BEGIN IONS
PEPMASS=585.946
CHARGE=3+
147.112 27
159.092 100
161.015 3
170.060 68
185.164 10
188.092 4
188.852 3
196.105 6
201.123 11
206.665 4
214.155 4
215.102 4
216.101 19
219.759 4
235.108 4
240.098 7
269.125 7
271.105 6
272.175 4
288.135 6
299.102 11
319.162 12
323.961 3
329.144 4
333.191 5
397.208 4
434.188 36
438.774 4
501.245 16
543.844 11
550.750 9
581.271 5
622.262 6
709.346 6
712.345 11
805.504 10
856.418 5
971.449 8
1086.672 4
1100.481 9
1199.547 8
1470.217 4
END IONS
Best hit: WEQLVEDFFKN(+0.98)GDK (prob. 0.99)
Mods: deamidation on N11; Molecular formula: C81H114N18O26; Backbone bonds with an ion: 8 of 13; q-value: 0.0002; Measured neutral mass: 1754.816 Da; Stretches of unproven order: W1-L4, F9-K10, G12-D13
Fragment assignments: Imm-W (159.092), y4 (434.188), y1 (147.112), y3 (319.162), y12-NH3^2 (712.345), y9^2 (550.750), y9 (1100.481), y8 (971.449), y10 (1199.547), a2 (288.135), y6 (709.346), y7 (856.418)

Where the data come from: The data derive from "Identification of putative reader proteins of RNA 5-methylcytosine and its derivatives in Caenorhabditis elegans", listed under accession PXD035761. Source species: Caenorhabditis elegans. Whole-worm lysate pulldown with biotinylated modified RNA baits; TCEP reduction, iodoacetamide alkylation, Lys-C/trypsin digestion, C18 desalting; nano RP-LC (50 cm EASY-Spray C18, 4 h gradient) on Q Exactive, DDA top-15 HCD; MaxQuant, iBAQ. Sample details: material: whole worm lysate, RNA bait pulldown; time: gravid adult; medium: NGM plates with E. coli HB101. Enzyme used for proteolysis: trypsin. The mass spectrometer was Q Exactive. Fragments with a clear isotope pattern were recalculated as singly charged ions.